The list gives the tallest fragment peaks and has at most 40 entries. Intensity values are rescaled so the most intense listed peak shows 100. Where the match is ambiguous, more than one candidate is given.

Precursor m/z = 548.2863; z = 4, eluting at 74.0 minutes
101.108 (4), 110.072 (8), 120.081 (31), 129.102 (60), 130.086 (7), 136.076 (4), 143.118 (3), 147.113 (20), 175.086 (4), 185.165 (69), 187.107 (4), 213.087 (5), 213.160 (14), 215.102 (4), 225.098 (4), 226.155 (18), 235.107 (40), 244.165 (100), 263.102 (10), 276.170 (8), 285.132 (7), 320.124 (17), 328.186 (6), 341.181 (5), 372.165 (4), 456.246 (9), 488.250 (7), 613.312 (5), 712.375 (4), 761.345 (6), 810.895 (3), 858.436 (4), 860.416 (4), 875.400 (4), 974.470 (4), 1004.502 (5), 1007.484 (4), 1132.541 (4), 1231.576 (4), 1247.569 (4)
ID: LVDFGLASHFVTGDFKPDPK
Probability: 0.90
Next best: none
Error: +0.2 ppm
Explained intensity: 89%
Bond coverage: 7 of 19
Species: Drosophila melanogaster
Measured neutral mass: 2189.116 Da
Specificity: one end was not made by the enzyme
Identified fragments:
101.108  Imm-K
110.072  Imm-H
120.081  Imm-F
129.102  y1-18
130.086  y1-17
147.113  y1
185.165  a2
187.107  VD-28 internal
213.087  PD internal
213.160  b2
215.102  VD internal
225.098  SH internal
226.155  y2-18
235.107  DF-28 internal
244.165  y2
263.102  DF internal
276.170  FK internal
285.132  HF internal
320.124  DFG internal
328.186  b3
341.181  y3-18
372.165  SHF internal
456.246  y4
488.250  DFKP internal
858.436  y16^2+
1004.502  y9

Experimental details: The sample comes from Drosophila melanogaster. For digestion, trypsin was used. The mass spectrometer used was Q Exactive, with HCD as the fragmentation method.